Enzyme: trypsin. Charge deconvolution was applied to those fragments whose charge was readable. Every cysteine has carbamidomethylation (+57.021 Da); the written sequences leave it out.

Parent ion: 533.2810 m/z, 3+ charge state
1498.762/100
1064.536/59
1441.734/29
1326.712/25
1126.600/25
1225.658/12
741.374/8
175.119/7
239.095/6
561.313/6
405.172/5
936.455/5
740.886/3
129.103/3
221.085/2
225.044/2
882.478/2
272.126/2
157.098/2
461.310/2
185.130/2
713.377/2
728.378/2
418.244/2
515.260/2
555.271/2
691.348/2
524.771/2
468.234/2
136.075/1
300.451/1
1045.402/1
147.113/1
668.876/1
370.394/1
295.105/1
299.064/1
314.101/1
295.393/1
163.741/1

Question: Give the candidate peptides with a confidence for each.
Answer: VGDTVSLHIDTERR
Confidence in the match: almost certain

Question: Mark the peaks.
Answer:
  129.103 a2
  157.098 b2
  175.119 y1
  272.126 b3
  561.313 y4
  740.886 y13-H2O++
  741.374 y13-NH3++
  1126.600 y9
  1225.658 y10
  1326.712 y11
  1441.734 y12
  1498.762 y13

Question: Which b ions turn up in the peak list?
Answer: b2 and b3.

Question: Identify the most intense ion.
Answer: m/z 1498.762 is assigned as y13, that is, the last 13 residues (GDTVSLHIDTERR), charge 1+.

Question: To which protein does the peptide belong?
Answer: Alanine--tRNA ligase (LOC113501557, A0A7E5WDQ2, Trichoplusia ni), residues 584 to 597.